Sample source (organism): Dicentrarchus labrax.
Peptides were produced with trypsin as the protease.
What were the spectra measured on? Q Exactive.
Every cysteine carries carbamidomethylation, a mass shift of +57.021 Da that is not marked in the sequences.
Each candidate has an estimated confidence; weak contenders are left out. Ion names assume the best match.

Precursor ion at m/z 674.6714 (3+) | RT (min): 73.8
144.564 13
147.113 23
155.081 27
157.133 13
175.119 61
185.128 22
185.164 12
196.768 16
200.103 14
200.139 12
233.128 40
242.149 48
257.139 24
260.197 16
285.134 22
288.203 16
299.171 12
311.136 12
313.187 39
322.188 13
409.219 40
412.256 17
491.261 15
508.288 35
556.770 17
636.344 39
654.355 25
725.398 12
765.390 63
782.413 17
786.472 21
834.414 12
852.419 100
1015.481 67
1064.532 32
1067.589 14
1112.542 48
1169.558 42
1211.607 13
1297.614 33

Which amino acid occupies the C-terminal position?
Arginine (R)

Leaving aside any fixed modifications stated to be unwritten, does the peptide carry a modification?
No, none to report.

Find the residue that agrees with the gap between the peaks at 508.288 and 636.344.
The residue mass of glutamine (Q) is 128.059, which matches the gap of 128.056.

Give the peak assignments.
y1 +R = 175.119 | y2 +F = 322.188 | y3 +S = 409.219 | y4 +V = 508.288 | y5 +Q = 636.344 | y6 +E = 765.390 | y7 +S = 852.419 | y8 +Y = 1015.481 | y9 +P = 1112.542 | y9^2+ = 556.770 | y10 +G = 1169.558 | y12 +GA = 1297.614 | b2 +LQ = 242.149 | b3 +A = 313.187 | b4 +V = 412.256 | b6 +NQ = 654.355 | b7 +A = 725.398 | b8 +G = 782.413 | y4-17 = 491.261 | y7-18 = 834.414 | internal GP = 155.081 | internal QA = 200.103 | internal QAV = 299.171

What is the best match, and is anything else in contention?
LQAVNQAGAGPYSEQVSFR
Confidence: very strong, 99%

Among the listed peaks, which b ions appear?
b2, b3, b4, b6, b7 and b8.